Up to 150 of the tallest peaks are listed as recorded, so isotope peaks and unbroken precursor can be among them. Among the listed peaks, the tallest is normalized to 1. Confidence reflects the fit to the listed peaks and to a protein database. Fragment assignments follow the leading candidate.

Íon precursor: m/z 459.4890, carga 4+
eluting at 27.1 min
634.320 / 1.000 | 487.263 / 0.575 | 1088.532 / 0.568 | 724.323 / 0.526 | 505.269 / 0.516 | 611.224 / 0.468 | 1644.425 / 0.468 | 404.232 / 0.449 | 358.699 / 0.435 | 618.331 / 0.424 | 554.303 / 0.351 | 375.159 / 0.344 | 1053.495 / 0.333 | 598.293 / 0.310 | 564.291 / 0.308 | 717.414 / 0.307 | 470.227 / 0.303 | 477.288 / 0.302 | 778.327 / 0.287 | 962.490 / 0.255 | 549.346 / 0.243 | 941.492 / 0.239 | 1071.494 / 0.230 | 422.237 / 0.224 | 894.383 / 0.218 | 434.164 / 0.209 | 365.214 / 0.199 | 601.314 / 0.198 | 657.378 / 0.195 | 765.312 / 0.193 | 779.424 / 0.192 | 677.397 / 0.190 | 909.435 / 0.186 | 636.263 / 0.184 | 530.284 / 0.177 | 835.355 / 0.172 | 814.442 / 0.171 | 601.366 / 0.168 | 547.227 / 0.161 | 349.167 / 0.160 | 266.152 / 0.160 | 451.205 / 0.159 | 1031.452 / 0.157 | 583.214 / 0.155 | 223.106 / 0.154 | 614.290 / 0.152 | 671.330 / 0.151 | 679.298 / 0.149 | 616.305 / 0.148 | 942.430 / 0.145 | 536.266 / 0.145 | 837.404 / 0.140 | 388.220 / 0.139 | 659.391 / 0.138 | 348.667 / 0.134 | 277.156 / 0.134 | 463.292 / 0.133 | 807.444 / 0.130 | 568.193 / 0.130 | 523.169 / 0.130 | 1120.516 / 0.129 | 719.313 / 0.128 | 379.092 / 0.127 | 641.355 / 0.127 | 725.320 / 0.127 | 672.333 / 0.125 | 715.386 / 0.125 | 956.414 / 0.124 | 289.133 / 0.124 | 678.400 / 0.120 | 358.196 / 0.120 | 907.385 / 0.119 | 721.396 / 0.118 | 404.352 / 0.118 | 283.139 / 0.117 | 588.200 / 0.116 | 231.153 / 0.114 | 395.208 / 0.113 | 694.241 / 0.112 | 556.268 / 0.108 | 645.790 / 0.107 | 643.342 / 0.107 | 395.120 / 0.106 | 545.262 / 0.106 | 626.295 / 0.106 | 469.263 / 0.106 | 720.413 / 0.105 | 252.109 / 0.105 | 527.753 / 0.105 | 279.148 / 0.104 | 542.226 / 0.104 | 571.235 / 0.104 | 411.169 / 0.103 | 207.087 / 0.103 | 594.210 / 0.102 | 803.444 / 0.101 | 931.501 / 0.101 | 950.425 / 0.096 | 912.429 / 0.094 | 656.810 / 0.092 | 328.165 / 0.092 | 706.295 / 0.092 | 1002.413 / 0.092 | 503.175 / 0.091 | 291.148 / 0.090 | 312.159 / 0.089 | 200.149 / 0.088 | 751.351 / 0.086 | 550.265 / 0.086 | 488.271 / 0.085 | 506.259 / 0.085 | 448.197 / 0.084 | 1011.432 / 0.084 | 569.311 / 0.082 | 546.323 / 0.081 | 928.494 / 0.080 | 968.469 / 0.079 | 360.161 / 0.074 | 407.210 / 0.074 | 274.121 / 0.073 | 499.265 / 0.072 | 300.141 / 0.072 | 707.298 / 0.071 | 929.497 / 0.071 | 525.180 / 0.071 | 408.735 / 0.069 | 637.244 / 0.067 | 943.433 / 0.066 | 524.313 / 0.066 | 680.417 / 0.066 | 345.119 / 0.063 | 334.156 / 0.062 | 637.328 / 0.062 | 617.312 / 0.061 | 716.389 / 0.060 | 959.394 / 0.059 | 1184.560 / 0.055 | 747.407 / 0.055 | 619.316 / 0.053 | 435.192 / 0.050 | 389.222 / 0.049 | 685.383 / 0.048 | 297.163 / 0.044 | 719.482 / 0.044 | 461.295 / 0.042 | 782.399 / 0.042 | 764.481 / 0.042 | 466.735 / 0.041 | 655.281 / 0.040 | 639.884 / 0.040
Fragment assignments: y3 +AFK 365.214, y5 +AI 549.346, y6 +Q 677.397, y7 +H 814.442, y8 +N 928.494, y9 +C(cam) 1088.532, y10(2+) +I 601.314, b4 404.232, b5 +T 505.269, b6 +E 634.320, b7 +I 747.407, y2-17 277.156, y9-17 1071.494, y9-17(2+) 536.266, b5-18 487.263, b6-18 616.305, int(NHQA) 451.205, b5-18 M+1 488.271, b6-18 M+1 617.312, y6 M+1 678.400, y8 M+1 929.497
What it could be:
1. KAFGTEIC(cam)NHQAIAFK (0.99)
Formula: C82H127N23O23S | Error: +4.0 ppm | Share of listed intensity explained: 23% | Bond coverage: 9 of 15 | Residues whose order the peaks leave open: K1-G4, A12-I13, A14-K16

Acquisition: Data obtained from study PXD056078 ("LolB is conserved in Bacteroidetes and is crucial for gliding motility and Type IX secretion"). The sample analysed here came from Flavobacterium johnsoniae. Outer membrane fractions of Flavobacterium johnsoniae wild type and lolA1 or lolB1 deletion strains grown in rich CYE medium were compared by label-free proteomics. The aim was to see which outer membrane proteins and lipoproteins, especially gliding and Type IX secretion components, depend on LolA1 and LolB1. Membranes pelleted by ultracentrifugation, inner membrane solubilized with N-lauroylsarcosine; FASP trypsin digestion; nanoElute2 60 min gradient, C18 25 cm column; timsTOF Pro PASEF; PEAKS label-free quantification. Proteins were digested with trypsin. Spectra from timsTOF Pro.